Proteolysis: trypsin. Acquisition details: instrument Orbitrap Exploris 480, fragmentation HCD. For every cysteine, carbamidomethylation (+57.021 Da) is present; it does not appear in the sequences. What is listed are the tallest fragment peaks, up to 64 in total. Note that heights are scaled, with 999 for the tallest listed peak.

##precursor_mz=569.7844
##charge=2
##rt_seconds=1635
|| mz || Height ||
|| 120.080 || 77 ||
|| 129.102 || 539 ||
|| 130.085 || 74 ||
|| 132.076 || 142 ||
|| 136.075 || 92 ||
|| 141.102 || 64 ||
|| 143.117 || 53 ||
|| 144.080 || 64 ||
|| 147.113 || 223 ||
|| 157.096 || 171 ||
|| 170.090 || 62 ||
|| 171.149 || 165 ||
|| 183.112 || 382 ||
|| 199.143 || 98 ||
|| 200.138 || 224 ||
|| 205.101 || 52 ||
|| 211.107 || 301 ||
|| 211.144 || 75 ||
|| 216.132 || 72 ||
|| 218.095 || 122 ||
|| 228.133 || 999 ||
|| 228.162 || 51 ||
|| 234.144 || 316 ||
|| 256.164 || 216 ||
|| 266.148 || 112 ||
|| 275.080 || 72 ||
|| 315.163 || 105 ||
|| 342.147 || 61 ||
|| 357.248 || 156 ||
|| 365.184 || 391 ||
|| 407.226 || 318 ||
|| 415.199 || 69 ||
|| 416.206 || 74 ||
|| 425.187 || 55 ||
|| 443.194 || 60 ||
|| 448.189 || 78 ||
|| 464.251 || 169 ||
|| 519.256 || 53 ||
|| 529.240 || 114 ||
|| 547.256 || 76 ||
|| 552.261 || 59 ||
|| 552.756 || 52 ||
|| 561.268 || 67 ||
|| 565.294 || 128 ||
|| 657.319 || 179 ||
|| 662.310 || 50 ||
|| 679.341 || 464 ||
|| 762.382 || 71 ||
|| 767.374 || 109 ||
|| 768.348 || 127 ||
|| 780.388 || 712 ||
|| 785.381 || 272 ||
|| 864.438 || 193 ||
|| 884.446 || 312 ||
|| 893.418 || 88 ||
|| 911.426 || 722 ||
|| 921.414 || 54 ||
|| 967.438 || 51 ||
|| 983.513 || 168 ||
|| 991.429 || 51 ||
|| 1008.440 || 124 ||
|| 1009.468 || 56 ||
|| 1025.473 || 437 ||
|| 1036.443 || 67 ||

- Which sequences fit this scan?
  LNMTNTVMSK, 99%

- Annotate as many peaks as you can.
  - 147.113: y1
- 234.144: y2
- 365.184: y3
- 464.251: y4
- 565.294: y5
- 679.341: y6
- 780.388: y7
- 911.426: y8
- 1025.473: y9
- 228.133: b2
- 129.102: y1-H2O
- 130.085: y1-NH3
- 216.132: y2-H2O
- 662.310: y6-NH3
- 762.382: y7-H2O
- 893.418: y8-H2O
- 1008.440: y9-NH3
- 211.107: b2-NH3
- 342.147: b3-NH3
- 443.194: b4-NH3
- 200.138: a2
- 561.268: precursor-NH3^2+
- 315.163: NTV internal

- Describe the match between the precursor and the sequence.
  The theoretical value, m/z 569.7834, yields a relative error of +1.8 ppm.